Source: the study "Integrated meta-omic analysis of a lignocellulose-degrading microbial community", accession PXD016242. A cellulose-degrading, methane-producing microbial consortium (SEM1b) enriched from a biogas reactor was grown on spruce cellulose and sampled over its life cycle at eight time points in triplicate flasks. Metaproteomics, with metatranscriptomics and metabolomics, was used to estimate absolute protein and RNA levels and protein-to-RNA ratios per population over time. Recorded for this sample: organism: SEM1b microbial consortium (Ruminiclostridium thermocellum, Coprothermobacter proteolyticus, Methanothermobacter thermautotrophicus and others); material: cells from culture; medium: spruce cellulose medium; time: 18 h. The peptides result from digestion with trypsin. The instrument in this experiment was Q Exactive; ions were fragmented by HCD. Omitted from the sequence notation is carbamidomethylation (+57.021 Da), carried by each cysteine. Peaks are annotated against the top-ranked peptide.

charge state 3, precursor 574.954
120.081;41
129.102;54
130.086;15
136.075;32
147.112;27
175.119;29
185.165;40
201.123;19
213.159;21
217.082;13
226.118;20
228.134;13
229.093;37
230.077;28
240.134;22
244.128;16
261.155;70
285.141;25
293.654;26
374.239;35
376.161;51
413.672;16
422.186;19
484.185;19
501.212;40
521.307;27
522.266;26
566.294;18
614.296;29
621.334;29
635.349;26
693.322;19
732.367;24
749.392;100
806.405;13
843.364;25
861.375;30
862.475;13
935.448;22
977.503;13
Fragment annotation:
m/z 120.081: immonium F
m/z 129.102: y1-H2O+
m/z 130.086: y1-NH3+
m/z 147.112: y1+
m/z 228.134: int(NI)
m/z 229.093: int(NN)
m/z 230.077: int(ND)
m/z 240.134: b2-H2O+
m/z 244.128: y2-NH3+
m/z 261.155: y2+
m/z 374.239: y3+
m/z 376.161: int(NNF)
m/z 422.186: b7-H2O++
m/z 501.212: b4-H2O+
m/z 521.307: y4+
m/z 614.296: b5-H2O+
m/z 635.349: y5+
m/z 732.367: y6-NH3+
m/z 749.392: y6+
m/z 843.364: b7-H2O+
m/z 861.375: b7+
m/z 862.475: y7+
m/z 977.503: y8+
Matches:
  EKM[Oxidation]NINDINNFLNK, 0.99
Modifications: oxidation on M3
Chemical formula: C73H119N21O25S
Matched intensity: 66%
Bonds covered: 8 of 13
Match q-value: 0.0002
Source protein: Acetate kinase (ackA, O52594)
Protein's organism: Acetivibrio thermocellus
Measured neutral mass: 1721.840 Da